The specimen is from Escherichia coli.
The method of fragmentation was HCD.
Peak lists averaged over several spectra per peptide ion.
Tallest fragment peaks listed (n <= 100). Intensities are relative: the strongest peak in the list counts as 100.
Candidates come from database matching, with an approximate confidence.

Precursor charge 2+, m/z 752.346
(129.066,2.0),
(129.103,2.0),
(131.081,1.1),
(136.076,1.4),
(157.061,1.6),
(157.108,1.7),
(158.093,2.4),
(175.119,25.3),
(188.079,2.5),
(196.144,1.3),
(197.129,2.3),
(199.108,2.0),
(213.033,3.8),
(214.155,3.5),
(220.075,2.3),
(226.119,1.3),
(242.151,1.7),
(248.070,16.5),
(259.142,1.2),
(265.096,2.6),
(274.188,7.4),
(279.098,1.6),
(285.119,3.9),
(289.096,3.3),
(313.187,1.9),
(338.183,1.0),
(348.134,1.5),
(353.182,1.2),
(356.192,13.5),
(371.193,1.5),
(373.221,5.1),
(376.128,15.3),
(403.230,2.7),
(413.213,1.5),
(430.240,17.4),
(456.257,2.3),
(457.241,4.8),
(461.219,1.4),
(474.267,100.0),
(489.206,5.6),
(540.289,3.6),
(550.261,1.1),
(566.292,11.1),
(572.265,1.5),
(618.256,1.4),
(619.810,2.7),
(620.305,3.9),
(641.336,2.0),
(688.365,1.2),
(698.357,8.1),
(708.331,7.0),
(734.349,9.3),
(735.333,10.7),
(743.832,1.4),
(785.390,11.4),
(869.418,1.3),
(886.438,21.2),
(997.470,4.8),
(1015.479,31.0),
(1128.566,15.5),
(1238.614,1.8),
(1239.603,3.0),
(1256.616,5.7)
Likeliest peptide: SC[+57.0215]QIETSGTHEVR
Chance of being right: 99%
Next best: none
Modified residues: carbamidomethylation on C2
Elemental formula: C59H98N20O24S
Cleavages seen: 11 of 12
From protein: 7-carboxy-7-deazaguanine synthase (queE, P64554)
Residues: 114-126
Species: Escherichia coli
Peak assignments: 175.119 = y1 +R, 274.188 = y2 +V, 403.230 = y3 +E, 540.289 = y4 +H, 641.336 = y5 +T, 698.357 = y6 +G, 785.390 = y7 +S, 886.438 = y8 +T, 1015.479 = y9 +E, 1128.566 = y10 +I, 1256.616 = y11 +Q, 248.070 = b2 +SC[+57.0215], 376.128 = b3 +Q, 618.256 = b5 +IE, 157.108 = y1-H2O, 158.093 = y1-NH3, 869.418 = y8-NH3, 997.470 = y9-H2O, 1238.614 = y11-H2O, 1239.603 = y11-NH3, 619.810 = y11-H2O²⁺, 620.305 = y11-NH3²⁺, 220.075 = a2, 348.134 = a3, 743.832 = precursor-NH3²⁺, 214.155 = int(QI-CO), 242.151 = int(QI), 289.096 = int(C[+57.0215]Q), 353.182 = int(QIE-H2O), 371.193 = int(QIE)